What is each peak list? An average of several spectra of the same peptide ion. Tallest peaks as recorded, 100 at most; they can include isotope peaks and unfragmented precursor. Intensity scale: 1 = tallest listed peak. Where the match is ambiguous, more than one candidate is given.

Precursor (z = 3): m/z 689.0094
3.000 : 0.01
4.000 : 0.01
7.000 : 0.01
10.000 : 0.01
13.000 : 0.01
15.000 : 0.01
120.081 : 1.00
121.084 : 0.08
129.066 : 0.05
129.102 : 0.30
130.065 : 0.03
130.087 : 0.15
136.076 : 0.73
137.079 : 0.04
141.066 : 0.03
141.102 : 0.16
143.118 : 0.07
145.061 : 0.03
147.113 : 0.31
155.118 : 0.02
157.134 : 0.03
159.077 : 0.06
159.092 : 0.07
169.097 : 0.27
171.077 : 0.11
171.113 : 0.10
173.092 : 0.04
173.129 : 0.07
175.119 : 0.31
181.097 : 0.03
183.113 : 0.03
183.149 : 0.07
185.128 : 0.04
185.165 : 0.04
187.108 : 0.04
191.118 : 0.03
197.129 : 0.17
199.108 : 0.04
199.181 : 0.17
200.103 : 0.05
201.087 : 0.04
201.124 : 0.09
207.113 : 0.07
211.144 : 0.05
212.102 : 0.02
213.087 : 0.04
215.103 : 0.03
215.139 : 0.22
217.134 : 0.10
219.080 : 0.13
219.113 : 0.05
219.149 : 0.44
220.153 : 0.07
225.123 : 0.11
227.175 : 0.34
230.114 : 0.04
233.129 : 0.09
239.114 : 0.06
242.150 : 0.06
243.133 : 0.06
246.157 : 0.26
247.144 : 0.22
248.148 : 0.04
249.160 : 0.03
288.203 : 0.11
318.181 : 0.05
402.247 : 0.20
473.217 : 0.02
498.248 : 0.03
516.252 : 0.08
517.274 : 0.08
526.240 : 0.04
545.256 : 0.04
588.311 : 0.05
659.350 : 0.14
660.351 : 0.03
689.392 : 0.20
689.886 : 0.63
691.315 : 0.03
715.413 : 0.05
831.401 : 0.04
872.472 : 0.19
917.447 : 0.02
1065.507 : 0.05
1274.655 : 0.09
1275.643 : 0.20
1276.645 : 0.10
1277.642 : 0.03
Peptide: VFAYATHPIFSGN[Deamidated]AAN[Deamidated]NLR
Match probability: 90%
Next best: VFAYATHPIFSGN[Deamidated]AANN[Deamidated]LR, 5%
Modified residues: deamidation on N13 and deamidation on N16
Chemical formula: C94H137N25O28
Matched intensity: 44%
Backbone bonds with an ion: 11 of 18
From protein: Ribose-phosphate pyrophosphokinase (prs, P0A717)
Position in protein: 244-262
Residues whose order the peaks leave open: V1-F2, Y4-H7, P8-I9, F10-S11, G12-N13
Peak assignments, assuming the first:
120.08,F immonium
121.08,F immonium 13C
136.08,Y immonium
137.08,Y immonium 13C
145.06,int SG
173.09,int AT
175.12,y1+
183.15,int PI-CO
191.12,int FA-CO
211.14,int PI
219.11,int FA
219.15,a2+
220.15,a2+ 13C
239.11,int TH
247.14,b2+
248.15,b2+ 13C
288.20,y2+
318.18,b3+
402.25,y3+
473.22,int YATH
517.27,y4+
588.31,y5+
659.35,y6+
660.35,y6+ 13C
831.40,y8+
1065.51,y10+
1275.64,y12+
1276.65,y12+ 13C
1277.64,y12+ 13C2

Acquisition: Organism(s): Escherichia coli. Tandem mass spectra were obtained by HCD.